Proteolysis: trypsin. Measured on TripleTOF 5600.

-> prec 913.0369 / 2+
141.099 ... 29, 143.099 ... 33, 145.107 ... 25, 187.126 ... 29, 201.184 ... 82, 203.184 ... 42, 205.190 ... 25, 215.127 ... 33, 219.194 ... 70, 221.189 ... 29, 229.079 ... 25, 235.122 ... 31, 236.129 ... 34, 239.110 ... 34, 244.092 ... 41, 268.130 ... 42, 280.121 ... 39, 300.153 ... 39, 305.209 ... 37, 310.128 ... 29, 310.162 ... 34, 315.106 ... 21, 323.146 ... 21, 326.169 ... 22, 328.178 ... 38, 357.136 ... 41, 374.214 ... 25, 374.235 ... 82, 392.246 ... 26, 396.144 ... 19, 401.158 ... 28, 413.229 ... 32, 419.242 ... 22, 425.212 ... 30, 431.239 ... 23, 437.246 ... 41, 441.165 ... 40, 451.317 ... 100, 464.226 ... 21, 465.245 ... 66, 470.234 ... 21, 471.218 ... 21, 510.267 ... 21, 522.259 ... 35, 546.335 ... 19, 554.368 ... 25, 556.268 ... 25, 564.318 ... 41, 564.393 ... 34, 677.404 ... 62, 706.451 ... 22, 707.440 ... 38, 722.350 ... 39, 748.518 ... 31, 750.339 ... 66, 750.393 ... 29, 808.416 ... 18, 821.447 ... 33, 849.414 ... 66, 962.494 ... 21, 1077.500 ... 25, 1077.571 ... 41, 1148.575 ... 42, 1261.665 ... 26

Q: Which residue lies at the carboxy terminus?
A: That is lysine (K).

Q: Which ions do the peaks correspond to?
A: 451.32 y1 +K(itraq8) | 564.39 y2 +I | 748.52 y4 +AL | 465.25 b1 +(itraq8)-C(cam) | 522.26 b2 +G | 750.34 b4 +PM | 849.41 b5 +V | 962.49 b6 +L | 1148.58 b8 +DA | 1261.67 b9 +L | 437.25 a1 | 300.15 int(LDA) | 305.21 tag ion

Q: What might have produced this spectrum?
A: (itraq8)-C(cam)GPMVLDALIK(itraq8) (firm, 99%)

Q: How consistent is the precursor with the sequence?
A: Against the calculated m/z of 913.0304, the error is +7.1 ppm.

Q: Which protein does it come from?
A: Succinate dehydrogenase [ubiquinone] iron-sulfur subunit, mitochondrial (Sdhb, P21913), residues 70 to 80; number of other genes with the same peptide: 1.

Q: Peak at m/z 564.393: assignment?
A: m/z 564.393: y2, the last 2 residues (IK), charge 1+.